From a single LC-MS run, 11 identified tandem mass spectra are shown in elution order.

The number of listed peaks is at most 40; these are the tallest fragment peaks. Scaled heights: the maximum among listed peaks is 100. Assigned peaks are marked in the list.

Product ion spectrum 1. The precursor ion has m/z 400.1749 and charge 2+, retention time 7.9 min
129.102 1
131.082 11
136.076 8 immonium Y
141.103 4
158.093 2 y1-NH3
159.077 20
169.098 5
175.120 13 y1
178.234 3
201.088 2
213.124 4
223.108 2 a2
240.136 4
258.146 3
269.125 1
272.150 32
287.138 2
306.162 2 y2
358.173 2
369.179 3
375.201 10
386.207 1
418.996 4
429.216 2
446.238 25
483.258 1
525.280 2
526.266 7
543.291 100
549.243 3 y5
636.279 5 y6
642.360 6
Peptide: YSGGEMR
Conf.: 90%
Modified residues: none
Elemental formula: C32H50N10O12S
Mass error: +2.8 ppm

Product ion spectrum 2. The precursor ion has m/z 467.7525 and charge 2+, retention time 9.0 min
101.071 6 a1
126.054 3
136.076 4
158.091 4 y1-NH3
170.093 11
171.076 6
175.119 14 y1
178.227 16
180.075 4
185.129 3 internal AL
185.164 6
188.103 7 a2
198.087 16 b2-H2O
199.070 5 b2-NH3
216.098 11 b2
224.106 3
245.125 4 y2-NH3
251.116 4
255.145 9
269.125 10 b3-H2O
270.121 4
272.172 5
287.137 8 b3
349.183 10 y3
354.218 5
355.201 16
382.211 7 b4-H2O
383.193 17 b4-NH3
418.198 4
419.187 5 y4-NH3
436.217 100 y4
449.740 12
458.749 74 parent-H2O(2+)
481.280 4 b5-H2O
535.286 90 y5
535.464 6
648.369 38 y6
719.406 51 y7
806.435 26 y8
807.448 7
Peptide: QSALVSSSR
Conf.: 99%
Modified residues: none
Elemental formula: C37H67N13O15
Mass error: +2.7 ppm

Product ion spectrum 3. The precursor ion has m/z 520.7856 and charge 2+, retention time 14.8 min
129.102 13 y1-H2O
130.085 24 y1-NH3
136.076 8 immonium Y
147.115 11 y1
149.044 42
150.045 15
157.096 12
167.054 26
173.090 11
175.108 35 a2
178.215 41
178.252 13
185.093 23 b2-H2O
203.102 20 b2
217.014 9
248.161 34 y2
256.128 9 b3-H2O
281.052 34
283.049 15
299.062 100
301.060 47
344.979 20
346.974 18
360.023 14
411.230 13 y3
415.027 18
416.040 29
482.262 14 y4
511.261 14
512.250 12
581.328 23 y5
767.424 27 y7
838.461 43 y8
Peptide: TTASVVAYTK
Conf.: 99%
Modified residues: none
Elemental formula: C46H77N11O16
Mass error: +1.6 ppm

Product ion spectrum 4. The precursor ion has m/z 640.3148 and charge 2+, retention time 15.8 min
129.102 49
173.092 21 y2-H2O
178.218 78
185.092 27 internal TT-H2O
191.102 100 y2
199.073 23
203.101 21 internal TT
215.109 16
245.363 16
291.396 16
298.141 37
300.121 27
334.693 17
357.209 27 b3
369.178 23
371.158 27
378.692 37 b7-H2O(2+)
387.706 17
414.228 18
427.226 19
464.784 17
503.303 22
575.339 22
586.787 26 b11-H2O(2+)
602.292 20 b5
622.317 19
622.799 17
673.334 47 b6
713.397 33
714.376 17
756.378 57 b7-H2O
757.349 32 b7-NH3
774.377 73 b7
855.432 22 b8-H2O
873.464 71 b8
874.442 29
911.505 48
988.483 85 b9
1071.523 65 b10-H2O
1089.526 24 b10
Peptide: KVEMNATVDTTA
Conf.: 99%
Modified residues: none
Elemental formula: C52H90N14O21S
Mass error: +1.9 ppm

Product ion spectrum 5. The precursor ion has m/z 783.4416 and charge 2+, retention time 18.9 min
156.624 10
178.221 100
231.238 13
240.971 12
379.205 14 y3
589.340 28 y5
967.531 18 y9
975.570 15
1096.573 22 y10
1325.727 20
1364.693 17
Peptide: LKEVEAVAHPIMTK
Conf.: 90%
Modified residues: none
Elemental formula: C70H120N18O20S
Mass error: +2.5 ppm

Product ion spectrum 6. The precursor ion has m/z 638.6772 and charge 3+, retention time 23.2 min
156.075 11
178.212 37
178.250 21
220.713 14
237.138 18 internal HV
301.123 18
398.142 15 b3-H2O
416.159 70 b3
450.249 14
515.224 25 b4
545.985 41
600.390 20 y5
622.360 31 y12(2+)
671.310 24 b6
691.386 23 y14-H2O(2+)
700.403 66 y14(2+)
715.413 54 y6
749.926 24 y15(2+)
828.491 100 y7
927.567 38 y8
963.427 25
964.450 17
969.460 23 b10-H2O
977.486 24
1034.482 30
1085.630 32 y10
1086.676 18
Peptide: YDHVGVGTGTVIDRPSIK
Conf.: 90%
Modified residues: none
Elemental formula: C84H136N24O27
Mass error: +4.7 ppm

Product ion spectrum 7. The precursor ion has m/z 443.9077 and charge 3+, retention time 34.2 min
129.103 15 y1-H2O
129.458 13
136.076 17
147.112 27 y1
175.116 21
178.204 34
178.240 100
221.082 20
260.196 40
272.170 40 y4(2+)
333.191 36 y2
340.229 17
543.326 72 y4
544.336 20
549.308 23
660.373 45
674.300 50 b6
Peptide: KTEADEIPLWK
Conf.: 90%
Modified residues: none
Elemental formula: C61H96N14O19
Mass error: +2.7 ppm

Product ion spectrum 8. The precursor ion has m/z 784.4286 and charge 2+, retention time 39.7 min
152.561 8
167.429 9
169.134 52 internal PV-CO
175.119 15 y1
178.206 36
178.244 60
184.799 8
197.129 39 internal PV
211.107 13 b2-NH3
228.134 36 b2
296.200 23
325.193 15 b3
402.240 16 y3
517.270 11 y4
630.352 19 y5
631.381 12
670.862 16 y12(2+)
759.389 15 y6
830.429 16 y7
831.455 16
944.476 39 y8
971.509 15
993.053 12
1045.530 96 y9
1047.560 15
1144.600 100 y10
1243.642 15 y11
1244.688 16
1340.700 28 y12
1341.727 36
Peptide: LNPVVTNAELDNLR
Conf.: 99%
Modified residues: none
Elemental formula: C67H114N20O23
Mass error: +3.9 ppm

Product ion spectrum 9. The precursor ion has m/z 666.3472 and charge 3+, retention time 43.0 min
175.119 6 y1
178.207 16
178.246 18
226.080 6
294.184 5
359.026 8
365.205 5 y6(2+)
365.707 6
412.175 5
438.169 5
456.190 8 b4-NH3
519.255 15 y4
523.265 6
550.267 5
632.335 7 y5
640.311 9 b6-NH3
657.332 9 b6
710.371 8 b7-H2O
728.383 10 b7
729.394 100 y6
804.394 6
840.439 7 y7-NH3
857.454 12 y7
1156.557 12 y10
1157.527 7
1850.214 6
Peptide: QWGTLAALGNQQPITNER
Conf.: 90%
Modified residues: none
Elemental formula: C86H137N27O28
Mass error: +3.6 ppm

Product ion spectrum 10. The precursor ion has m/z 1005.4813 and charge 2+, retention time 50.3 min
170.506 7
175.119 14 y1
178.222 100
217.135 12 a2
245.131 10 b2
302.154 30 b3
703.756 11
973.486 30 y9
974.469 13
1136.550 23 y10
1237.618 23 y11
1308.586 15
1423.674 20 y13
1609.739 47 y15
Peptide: MLGVGEDATYEEVEAAVAR
Conf.: 90%
Modified residues: none
Elemental formula: C85H136N22O32S
Mass error: +3.4 ppm

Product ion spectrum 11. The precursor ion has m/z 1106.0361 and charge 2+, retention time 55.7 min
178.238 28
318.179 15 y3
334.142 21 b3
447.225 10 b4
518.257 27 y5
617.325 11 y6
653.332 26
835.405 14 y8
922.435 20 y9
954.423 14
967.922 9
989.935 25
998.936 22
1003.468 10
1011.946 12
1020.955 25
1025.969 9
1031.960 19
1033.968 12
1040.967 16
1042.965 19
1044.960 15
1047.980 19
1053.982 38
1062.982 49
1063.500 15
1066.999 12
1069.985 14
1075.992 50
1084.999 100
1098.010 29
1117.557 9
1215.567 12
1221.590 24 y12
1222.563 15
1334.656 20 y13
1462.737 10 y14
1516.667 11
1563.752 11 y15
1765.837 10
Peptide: GEFLSNTQLDALSSMVAEGNK
Conf.: 99%
Modified residues: none
Elemental formula: C93H151N25O35S
Mass error: +2.3 ppm

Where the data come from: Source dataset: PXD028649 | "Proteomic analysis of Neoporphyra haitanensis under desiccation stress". In terms of species, the sample is from Pyropia haitanensis. Recorded for this sample: material: thalli; treatment: hydrated (control). Protease for the digest: trypsin. Which instrument and fragmentation? Orbitrap Fusion Lumos and HCD.